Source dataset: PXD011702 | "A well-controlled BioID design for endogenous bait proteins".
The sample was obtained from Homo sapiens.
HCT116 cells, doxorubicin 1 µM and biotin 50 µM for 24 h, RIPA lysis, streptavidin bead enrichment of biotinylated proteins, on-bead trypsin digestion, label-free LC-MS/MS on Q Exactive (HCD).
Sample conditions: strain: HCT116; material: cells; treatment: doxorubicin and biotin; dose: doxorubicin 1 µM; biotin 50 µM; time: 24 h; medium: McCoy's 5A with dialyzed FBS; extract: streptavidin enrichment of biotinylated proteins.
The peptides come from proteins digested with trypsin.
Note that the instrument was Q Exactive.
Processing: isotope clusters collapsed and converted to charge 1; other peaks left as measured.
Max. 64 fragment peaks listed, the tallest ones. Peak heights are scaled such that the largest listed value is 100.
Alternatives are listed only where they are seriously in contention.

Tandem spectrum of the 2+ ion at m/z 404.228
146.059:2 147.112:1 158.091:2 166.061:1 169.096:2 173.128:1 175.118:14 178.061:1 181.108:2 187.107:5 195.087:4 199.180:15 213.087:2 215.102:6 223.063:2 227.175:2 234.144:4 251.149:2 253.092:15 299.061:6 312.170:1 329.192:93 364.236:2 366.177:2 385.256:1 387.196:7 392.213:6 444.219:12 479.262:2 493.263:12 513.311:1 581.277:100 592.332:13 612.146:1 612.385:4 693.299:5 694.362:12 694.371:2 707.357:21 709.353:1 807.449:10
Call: IIHDPGR
Probability correct: 0.99
Next best: -
Mods: none
Formula: C35H58N12O10
Monoisotopic mass: 806.4399 Da
Intensity explained: 72%
Bonds covered: 5 of 6
Protein's organism: Homo sapiens
Peptide ends: one end was not made by the enzyme
Residues whose order the peaks leave open: P5-G6
What each peak is: 175.118 (y1); 329.192 (y3); 444.219 (y4); 581.277 (y5); 694.362 (y6); 227.175 (b2); 364.236 (b3); 479.262 (b4); 158.091 (y1-NH3); 199.180 (a2); 807.449 (p); 213.087 (int DP); 251.149 (int IH); 253.092 (int HD); 366.177 (int IHD)